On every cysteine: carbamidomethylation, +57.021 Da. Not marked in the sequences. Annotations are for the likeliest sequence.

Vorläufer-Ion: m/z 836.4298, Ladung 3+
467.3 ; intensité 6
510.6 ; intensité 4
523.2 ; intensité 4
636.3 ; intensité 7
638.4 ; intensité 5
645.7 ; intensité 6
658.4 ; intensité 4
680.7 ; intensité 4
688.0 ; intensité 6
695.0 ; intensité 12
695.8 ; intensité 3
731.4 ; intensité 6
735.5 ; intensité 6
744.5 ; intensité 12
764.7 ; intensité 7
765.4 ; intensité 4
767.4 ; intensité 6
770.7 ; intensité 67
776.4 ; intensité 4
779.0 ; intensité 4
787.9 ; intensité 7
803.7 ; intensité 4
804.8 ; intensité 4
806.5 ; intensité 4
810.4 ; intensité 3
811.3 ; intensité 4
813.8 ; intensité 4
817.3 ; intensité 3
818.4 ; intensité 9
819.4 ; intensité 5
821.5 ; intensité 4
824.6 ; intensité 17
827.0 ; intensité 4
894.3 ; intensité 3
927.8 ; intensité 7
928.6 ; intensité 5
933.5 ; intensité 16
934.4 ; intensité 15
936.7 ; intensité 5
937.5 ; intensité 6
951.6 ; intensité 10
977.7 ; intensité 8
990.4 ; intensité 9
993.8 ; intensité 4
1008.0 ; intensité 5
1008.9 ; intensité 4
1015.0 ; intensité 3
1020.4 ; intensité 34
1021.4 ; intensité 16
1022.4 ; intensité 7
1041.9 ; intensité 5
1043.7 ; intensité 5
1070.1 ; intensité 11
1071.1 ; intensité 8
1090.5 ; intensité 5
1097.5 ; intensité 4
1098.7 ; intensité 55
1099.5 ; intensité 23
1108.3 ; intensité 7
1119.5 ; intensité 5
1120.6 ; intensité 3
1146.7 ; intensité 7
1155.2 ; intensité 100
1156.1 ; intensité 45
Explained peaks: 523.2: y4+, 933.5: y8+, 1020.4: y9+, 1119.5: y10+, 1070.1: y19++, 1098.7: y20++, 1155.2: y21++, 1097.5: b11+, 744.5: b14++, 818.4: y7-H2O+, 695.0: b13++ or y18+++, 770.7: y13++ or y21+++, 1021.4: y9+ M+1, 1120.6: y10+ M+1
Ranking:
1. VVIGGQVEEGEKYVSPTVLTDCK (0.99)
Elemental formula: C109H179N27O38S | Monoisotopic mass: 2506.2625 Da | Intensity explained: 51% | Cleavages seen: 8 of 22 | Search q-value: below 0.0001 | Observed mass: 2506.268 Da

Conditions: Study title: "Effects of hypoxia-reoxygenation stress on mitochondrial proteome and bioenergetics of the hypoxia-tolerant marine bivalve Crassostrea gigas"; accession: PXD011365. Species: Magallana gigas. Conditions of this sample: material: gill mitochondria; extract: phosphoprotein-enriched mitochondrial proteins. Proteolysis was carried out with trypsin. Spectra were acquired by CID fragmentation. The fragment scans are low resolution (about ±0.5 m/z).